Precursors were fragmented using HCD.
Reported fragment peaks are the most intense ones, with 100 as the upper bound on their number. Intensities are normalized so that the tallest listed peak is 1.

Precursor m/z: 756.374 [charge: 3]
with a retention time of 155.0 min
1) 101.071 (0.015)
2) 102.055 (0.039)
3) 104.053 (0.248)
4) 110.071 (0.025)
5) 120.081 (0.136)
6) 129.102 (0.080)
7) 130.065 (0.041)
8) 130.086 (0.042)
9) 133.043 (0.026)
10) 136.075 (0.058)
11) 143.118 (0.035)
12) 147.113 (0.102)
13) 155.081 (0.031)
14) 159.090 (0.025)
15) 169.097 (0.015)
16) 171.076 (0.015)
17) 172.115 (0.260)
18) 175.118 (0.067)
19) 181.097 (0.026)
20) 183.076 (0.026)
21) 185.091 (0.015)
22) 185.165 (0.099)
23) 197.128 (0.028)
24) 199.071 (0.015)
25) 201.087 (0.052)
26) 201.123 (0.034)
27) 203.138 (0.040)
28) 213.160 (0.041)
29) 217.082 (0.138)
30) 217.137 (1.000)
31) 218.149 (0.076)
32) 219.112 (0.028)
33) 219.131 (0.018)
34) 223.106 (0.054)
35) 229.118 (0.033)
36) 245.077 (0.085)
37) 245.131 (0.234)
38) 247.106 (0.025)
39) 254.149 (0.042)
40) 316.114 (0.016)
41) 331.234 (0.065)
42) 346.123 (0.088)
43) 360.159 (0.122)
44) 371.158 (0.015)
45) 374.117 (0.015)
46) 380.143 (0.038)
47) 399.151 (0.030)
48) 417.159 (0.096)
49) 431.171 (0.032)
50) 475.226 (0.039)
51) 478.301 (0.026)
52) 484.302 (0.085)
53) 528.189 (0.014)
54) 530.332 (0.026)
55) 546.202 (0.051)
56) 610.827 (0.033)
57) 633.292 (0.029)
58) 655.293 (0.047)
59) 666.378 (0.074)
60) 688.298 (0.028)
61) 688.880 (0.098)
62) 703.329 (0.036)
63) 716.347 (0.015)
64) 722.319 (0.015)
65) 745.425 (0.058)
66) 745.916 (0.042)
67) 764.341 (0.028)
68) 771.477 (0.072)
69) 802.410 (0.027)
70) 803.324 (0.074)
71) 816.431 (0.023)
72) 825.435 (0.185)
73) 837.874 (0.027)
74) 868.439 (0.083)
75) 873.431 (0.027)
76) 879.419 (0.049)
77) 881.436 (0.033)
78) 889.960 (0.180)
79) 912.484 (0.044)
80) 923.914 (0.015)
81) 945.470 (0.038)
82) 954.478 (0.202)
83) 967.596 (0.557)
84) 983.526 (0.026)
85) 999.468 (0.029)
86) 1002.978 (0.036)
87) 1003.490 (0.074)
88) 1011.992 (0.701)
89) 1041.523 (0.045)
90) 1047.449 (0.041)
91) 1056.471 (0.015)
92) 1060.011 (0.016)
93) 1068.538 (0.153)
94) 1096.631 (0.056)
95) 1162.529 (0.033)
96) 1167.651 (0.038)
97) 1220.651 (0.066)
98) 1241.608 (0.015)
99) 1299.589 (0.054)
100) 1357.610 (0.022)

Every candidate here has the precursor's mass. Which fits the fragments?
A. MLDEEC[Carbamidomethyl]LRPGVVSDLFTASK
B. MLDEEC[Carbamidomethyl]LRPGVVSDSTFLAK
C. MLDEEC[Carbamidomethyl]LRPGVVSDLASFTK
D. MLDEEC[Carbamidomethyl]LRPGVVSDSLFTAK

B, peptide MLDEEC[Carbamidomethyl]LRPGVVSDSTFLAK. How many b and y ions does each candidate match? 15 for A, 18 for B, 15 for C and 16 for D.

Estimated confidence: 99%
Fragment ions: [(147.113, "y1"), (218.149, "y2"), (331.234, "y3"), (478.301, "y4"), (666.378, "y6"), (868.439, "y8"), (1220.651, "y12"), (610.827, "y12^2"), (688.880, "y13^2"), (745.425, "y14^2"), (825.435, "y15^2"), (889.960, "y16^2"), (954.478, "y17^2"), (1011.992, "y18^2"), (1068.538, "y19^2"), (245.131, "b2"), (360.159, "b3"), (1047.449, "b8"), (129.102, "y1-H2O"), (130.086, "y1-NH3"), (201.123, "y2-NH3"), (816.431, "y15-H2O^2"), (881.436, "y16-NH3^2"), (945.470, "y17-H2O^2"), (1002.978, "y18-H2O^2"), (1060.011, "y19-NH3^2"), (217.137, "a2"), (155.081, "PG internal"), (217.082, "DE-CO internal"), (229.118, "LD internal"), (245.077, "DE internal"), (254.149, "PGV internal"), (374.117, "DEE internal"), (102.055, "immonium E"), (104.053, "immonium M"), (120.081, "immonium F"), (133.043, "immonium C(cam)")]